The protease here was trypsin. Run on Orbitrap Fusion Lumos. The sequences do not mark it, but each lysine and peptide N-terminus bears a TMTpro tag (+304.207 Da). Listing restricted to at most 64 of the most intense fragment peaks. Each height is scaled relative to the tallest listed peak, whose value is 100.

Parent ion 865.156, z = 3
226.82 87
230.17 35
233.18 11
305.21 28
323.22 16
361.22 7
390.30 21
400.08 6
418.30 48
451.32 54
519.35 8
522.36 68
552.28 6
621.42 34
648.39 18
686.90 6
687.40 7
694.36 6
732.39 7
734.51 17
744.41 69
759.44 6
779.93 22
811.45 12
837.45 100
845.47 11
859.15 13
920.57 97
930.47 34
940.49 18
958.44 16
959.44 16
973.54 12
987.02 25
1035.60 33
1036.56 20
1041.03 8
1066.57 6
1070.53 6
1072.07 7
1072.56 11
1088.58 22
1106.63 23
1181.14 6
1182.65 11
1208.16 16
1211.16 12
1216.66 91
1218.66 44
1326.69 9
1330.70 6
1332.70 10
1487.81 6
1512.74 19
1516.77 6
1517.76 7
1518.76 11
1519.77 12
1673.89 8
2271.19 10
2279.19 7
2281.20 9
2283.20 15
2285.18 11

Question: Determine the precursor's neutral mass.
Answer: Multiplying (m/z − 1.00728) by 3 gives a neutral mass of 2592.446 Da.

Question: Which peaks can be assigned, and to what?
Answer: 305.21 whole tag | 390.30 a1+ | 418.30 b1+ | 451.32 y1+ | 519.35 b2+ | 522.36 y2+ | 621.42 y3+ | 648.39 b3+ | 686.90 b6++ | 687.40 b6++ M+1 | 734.51 y4+ | 744.41 b7++ | 779.93 b8++ | 811.45 b4+ | 837.45 b9++ | 859.15 precursor-H2O+++ | 920.57 y6+ | 930.47 b11++ | 940.49 b5+ | 973.54 y12++ | 987.02 b12++ | 1035.60 y7+ | 1036.56 b13++ | 1072.07 b14++ | 1088.58 y14++ | 1106.63 y8+ | 1487.81 b7+ | 1673.89 b9+

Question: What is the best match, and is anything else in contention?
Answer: ITEYEKDAN(deam)GELVAK (secure, 99%)

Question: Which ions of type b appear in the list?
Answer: b1, b2, b3, b4, b5, b6, b7, b8, b9, b11, b12, b13 and b14.